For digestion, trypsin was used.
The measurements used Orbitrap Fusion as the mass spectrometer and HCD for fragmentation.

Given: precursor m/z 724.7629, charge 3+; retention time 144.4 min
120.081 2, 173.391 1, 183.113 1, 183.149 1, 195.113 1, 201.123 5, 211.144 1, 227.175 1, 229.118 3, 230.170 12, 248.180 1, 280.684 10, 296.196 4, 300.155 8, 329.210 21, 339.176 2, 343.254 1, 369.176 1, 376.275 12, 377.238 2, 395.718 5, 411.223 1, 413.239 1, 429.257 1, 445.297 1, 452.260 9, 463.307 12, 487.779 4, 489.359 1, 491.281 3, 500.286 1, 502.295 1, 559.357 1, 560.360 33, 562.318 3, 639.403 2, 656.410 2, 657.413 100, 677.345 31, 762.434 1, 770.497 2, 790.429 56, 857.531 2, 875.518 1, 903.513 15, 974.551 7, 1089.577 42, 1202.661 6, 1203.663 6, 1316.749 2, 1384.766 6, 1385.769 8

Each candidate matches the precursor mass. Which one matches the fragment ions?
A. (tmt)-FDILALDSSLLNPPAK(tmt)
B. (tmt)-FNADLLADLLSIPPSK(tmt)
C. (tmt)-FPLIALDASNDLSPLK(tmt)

(tmt)-FNADLLADLLSIPPSK(tmt), listed as B.

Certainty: confident
Peak labels:
120.081 imm(F)
183.113 int LS-H2O
183.149 int IP-CO
195.113 int PP
201.123 int LS
211.144 int IP
227.175 int LL
229.118 int DL
230.170 tag ion
280.684 y3 2+
300.155 int ADL
329.210 y4 2+
376.275 y1
377.238 b1
413.239 int ADLL
445.297 y2-H2O
463.307 y2
491.281 b2
560.360 y3
562.318 b3
639.403 y4-H2O
657.413 y4
677.345 b4
762.434 a5
770.497 y5
790.429 b5
857.531 y6
875.518 a6
903.513 b6
974.551 b7
1089.577 b8
1202.661 b9
1203.663 b9 isotope
1384.766 b11-H2O
1385.769 b11-H2O isotope